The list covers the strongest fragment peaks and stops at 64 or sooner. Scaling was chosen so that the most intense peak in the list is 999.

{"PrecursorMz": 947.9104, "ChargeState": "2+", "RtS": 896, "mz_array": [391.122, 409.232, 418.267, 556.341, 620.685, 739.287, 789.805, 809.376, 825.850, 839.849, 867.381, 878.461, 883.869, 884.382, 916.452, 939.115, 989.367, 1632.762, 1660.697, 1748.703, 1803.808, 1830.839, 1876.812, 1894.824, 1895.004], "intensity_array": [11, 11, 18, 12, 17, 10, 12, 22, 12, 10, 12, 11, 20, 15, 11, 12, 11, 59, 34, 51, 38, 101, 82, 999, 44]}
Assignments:
418.267 → y4
878.461 → y7
1632.762 → y13
391.122 → b3
739.287 → b11(2+)
789.805 → b12(2+)
1748.703 → b14
1894.824 → prec
Candidates, best first: {"M[Oxidation]DQC[Carbamidomethyl]ESHLHWHTVAK": 0.90}
Precursor error: -9.9 ppm; Bonds covered: 6 of 14; Measured neutral mass: 1893.806 Da

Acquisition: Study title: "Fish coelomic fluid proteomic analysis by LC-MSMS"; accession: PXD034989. The proteins had been digested by trypsin. The mass spectrometer was timsTOF Pro.